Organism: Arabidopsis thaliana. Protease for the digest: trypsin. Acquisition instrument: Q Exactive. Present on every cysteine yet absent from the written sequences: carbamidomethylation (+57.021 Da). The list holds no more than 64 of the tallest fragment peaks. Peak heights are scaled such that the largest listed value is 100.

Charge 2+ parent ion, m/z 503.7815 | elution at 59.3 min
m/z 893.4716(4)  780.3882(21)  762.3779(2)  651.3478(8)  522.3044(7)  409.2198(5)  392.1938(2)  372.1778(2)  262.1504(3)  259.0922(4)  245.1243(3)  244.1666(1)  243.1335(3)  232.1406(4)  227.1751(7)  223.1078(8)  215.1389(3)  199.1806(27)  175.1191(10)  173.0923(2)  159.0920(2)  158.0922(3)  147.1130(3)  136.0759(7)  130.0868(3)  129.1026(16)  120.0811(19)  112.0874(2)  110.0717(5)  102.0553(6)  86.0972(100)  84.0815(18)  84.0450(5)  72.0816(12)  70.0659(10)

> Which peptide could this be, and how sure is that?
{"LLEEIFSR": "98%"}

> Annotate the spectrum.
y1 at 175.1191, y2 at 262.1504, y3 at 409.2198, y4 at 522.3044, y5 at 651.3478, y6 at 780.3882, y7 at 893.4716, b2 at 227.1751, y1-17 at 158.0922, y2-17 at 245.1243, y3-17 at 392.1938, y6-18 at 762.3779, a2 at 199.1806, LE-28 internal at 215.1389, LE internal at 243.1335, EE internal at 259.0922, LEE internal at 372.1778, E-18 immonium at 84.0450, L/I immonium at 86.0972, E immonium at 102.0553, R-17 immonium at 112.0874, F immonium at 120.0811

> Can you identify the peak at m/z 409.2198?
mz=409.2198; ion=y3; description=the last 3 residues (FSR), charge 1+

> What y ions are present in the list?
y1, y2, y3, y4, y5, y6 and y7.

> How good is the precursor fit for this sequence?
Expected m/z 503.7820; deviation -1.0 ppm.

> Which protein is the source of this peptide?
Ras-related protein RABA3 (RABA3, Q9LNK1), residues 186 to 193; it is shared, with other genes numbering 8.